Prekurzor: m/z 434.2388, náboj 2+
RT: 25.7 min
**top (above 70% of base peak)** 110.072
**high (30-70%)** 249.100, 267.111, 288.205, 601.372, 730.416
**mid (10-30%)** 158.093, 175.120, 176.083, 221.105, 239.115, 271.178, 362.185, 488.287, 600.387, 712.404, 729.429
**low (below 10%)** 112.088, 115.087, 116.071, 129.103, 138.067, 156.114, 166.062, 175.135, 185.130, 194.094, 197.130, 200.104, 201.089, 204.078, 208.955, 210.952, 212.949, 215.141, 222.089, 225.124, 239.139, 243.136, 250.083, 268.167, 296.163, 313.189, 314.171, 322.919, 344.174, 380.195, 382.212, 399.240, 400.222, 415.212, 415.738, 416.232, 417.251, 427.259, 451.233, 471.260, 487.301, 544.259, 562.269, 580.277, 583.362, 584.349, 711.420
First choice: HELAQ(deam)LR - very high, 99%
PTMs: deamidation on Q5
Formula: C37H62N12O12
Monoisotopic mass: 866.4610 Da
Precursor mass error: +2.3 ppm
Explained intensity: 77%
Bonds covered: 6 of 6
Source protein: Huntingtin-interacting protein 1-related protein (HIP1R, O75146)
Residues: 414-420
Measured neutral mass: 866.463 Da
Identified fragments:
m/z 175.120: y_1
m/z 288.205: y_2
m/z 417.251: y_3
m/z 488.287: y_4
m/z 601.372: y_5
m/z 730.416: y_6
m/z 267.111: b_2
m/z 380.195: b_3
m/z 451.233: b_4
m/z 580.277: b_5
m/z 158.093: y_1-17
m/z 271.178: y_2-17
m/z 399.240: y_3-18
m/z 400.222: y_3-17
m/z 471.260: y_4-17
m/z 584.349: y_5-17
m/z 712.404: y_6-18
m/z 249.100: b_2-18
m/z 362.185: b_3-18
m/z 562.269: b_5-18
m/z 239.115: a_2
m/z 185.130: internal LA
m/z 201.089: internal AQ(deam)
m/z 215.141: internal EL-28
m/z 225.124: internal EL-18
m/z 243.136: internal EL
m/z 296.163: internal ELA-18
m/z 314.171: internal ELA
m/z 427.259: internal LAQ(deam)L
m/z 110.072: imm(H)
m/z 112.088: imm(R-17)

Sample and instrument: This sample is of Homo sapiens origin. The protein sample was treated with trypsin for digestion. The data were collected using HCD fragmentation.